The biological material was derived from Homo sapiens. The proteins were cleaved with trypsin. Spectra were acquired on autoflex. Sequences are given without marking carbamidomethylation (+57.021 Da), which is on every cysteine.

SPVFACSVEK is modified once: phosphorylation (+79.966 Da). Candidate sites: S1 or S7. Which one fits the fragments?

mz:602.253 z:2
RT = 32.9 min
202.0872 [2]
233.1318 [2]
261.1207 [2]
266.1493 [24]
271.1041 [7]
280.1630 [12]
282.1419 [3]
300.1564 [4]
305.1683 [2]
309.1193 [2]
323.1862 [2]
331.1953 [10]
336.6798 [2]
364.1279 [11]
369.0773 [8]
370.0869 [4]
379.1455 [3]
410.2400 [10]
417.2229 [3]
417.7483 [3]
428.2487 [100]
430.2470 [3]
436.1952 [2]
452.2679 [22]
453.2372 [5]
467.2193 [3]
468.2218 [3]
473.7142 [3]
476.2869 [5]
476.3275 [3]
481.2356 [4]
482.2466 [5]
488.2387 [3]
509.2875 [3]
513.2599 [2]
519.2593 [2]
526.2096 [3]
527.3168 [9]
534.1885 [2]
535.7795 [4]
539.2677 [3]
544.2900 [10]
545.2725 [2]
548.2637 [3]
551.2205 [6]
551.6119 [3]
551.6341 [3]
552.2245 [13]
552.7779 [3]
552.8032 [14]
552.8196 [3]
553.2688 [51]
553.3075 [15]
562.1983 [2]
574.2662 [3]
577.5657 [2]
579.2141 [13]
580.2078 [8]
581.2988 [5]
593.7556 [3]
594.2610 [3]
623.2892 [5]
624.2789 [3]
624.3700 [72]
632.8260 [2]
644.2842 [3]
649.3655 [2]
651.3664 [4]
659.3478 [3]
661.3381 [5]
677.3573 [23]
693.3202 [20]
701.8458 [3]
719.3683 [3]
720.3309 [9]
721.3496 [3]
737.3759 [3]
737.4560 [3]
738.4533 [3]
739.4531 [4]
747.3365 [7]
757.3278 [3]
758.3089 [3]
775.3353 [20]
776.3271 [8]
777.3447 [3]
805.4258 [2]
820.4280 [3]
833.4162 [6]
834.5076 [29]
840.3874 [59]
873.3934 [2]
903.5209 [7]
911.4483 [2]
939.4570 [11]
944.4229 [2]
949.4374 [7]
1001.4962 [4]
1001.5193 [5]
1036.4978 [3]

Ion evidence (b3 at 364.1279, y6 at 693.3202 and y7 at 840.3874) fits S1, not S7. The residue carrying it is S1: S[Phospho]PVFACSVEK.

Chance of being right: 98%
Assignments:
266.1493: b3-98
364.1279: b3
553.2688: precursor-98^2
644.2842: b6-98
693.3202: y6
840.3874: y7
939.4570: y8